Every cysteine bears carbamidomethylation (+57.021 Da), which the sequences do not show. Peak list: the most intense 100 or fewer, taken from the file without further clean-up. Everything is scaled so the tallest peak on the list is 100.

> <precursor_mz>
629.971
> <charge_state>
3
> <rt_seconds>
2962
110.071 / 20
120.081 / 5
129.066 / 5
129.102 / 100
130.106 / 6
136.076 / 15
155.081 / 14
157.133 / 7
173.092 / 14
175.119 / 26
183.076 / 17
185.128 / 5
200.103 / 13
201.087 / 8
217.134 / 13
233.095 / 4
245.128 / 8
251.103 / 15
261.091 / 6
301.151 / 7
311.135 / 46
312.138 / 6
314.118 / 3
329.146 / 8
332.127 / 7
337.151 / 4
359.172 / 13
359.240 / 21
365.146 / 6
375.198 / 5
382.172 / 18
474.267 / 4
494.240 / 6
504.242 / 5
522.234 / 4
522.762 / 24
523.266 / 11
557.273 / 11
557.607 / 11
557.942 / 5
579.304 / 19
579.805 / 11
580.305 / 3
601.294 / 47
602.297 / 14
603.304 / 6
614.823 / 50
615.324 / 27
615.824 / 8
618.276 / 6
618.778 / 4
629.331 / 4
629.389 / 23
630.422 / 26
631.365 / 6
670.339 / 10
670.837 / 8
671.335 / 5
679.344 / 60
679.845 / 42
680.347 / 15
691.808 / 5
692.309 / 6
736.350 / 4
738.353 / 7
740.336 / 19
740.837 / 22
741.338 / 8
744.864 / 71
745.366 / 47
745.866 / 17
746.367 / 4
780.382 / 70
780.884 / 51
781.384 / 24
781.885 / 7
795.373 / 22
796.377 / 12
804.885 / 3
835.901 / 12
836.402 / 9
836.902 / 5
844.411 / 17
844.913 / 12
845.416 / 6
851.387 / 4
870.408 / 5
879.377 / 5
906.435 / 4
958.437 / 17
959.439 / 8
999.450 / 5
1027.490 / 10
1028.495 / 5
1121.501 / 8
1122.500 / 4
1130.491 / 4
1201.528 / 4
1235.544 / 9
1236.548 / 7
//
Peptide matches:
- EAQAMEALGNNREDLAR (near certain, 99%)
PTMs: none | Share of listed intensity explained: 60% | Backbone bonds with an ion: 10 of 16 | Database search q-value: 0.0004
Fragment ions: 744.864 = y13++ | 780.382 = y14++ | 679.344 = y12++ | 780.884 = y14++ isotope | 614.823 = y11++ | 745.366 = y13++ isotope | 311.135 = b3-H2O | 679.845 = y12++ isotope | 615.324 = y11++ isotope | 175.119 = y1 | 781.384 = y14++ 2nd isotope | 522.762 = y9++ | 359.240 = y3 | 579.304 = y10++ | 382.172 = b4-H2O | 745.866 = y13++ 2nd isotope | 844.411 = y15++ | 183.076 = b2-H2O | 680.347 = y12++ 2nd isotope | 173.092 = a2 | 200.103 = internal-AQ | 844.913 = y15++ isotope | 835.901 = y15-NH3++ | 579.805 = y10++ isotope | 523.266 = y9++ isotope | 670.339 = y12-H2O++ | 1027.490 = y9-NH3 | 836.402 = y15-NH3++ isotope | 670.837 = y12-H2O++ isotope | 615.824 = y11++ 2nd isotope | 329.146 = b3 | 201.087 = b2 | 781.885 = y14++ 3rd isotope | 157.133 = internal-AL-CO | 332.127 = internal-AME | 301.151 = a3 | 845.416 = y15++ 2nd isotope | 261.091 = internal-ME | 312.138 = b3-H2O isotope | 836.902 = y15-NH3++ 2nd isotope | 1028.495 = y9-NH3 isotope | 185.128 = internal-AL | 671.335 = y12-H2O++ 2nd isotope | 746.367 = y13++ 3rd isotope | 736.350 = y13-NH3++ | 233.095 = internal-ME-CO | 474.267 = y4 | 580.305 = y10++ 2nd isotope | 314.118 = internal-AME-H2O
Probably co-isolated: DYKPFNYYGHPEAER [z=3] - 375.198 = y3 | 504.242 = b4 | 601.294 = y5 | 738.353 = y6 | 795.373 = y7 | 958.437 = y8 | 1121.501 = y9 | 1235.544 = y10

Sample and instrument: Proteolysis: trypsin. The mass spectrometer used was Orbitrap Exploris 480, with HCD as the fragmentation method.